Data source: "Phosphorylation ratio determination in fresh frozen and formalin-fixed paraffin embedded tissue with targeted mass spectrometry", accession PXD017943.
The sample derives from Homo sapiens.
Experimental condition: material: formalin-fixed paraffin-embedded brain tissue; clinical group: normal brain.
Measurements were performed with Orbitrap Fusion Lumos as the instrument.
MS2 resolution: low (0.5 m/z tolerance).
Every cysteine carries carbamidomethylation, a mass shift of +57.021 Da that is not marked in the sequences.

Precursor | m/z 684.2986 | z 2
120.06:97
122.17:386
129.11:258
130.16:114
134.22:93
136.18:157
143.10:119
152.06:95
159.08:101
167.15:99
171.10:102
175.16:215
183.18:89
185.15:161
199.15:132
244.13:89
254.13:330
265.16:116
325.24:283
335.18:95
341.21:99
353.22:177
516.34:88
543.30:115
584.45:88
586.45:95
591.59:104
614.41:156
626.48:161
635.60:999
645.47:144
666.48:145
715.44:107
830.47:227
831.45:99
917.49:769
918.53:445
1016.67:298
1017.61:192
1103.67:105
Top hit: S[Phospho]PSVSSEYYIR (0.60); or SPS[Phospho]VSSEYYIR (0.35)
From protein: Serine/threonine-protein kinase LMTK3 (LMTK3, Q96Q04) | Species: Homo sapiens | Measured neutral mass: 1366.583 Da
Peak assignments for the leading candidate: 136.18 (Y immonium) | 167.15 (b2-H3PO4) | 175.16 (y1) | 254.13 (b3-H3PO4) | 265.16 (b2) | 335.18 (b3-NH3) | 353.22 (b4-H3PO4) | 614.41 (y4) | 635.60 (precursor-H3PO4++) | 830.47 (y6) | 831.45 (y6 isotope) | 917.49 (y7) | 918.53 (y7 isotope) | 1016.67 (y8) | 1017.61 (y8 isotope) | 1103.67 (y9)